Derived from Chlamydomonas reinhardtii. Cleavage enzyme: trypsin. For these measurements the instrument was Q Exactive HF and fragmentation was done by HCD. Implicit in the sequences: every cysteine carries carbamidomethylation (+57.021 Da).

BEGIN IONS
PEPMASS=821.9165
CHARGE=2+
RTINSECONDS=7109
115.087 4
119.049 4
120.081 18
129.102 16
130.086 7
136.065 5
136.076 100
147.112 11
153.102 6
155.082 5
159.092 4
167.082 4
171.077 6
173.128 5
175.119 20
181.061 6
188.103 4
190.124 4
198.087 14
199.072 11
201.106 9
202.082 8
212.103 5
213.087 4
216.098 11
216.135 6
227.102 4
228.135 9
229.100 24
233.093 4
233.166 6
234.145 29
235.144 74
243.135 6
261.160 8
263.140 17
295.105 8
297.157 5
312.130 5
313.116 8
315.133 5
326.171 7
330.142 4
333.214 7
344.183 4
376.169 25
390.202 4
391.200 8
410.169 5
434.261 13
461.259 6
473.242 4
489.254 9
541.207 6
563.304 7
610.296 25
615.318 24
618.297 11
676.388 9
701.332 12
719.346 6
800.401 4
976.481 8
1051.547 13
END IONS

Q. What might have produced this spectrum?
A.
  YVQSNPMFLETVSK, 0.99

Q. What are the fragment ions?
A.
| m/z | ion |
|---|---|
| 120.08 | immonium F |
| 129.10 | y1-H2O |
| 130.09 | y1-NH3 |
| 136.08 | immonium Y |
| 147.11 | y1 |
| 188.10 | int. QS-CO |
| 198.09 | int. QS-H2O |
| 201.11 | int. PM-CO |
| 202.08 | int. SN |
| 212.10 | int. NP |
| 216.10 | int. QS |
| 216.14 | y2-H2O |
| 228.14 | int. VQ |
| 229.10 | int. PM |
| 233.17 | int. FL-CO |
| 234.15 | y2 |
| 235.14 | a2 |
| 243.14 | int. LE |
| 261.16 | int. FL |
| 263.14 | b2 |
| 312.13 | int. QSN-H2O |
| 326.17 | int. LET-H2O |
| 330.14 | int. QSN |
| 333.21 | y3 |
| 344.18 | int. LET |
| 376.17 | int. PMF |
| 390.20 | int. FLE |
| 391.20 | b3 |
| 434.26 | y4 |
| 489.25 | int. PMFL |
| 563.30 | y5 |
| 618.30 | y11-NH3(2+) |
| 676.39 | y6 |
| 719.35 | int. PMFLET |
| 1051.55 | y9 |

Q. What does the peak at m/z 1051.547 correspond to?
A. m/z 1051.547 corresponds to y9, i.e. the last 9 residues (PMFLETVSK), charge 1+.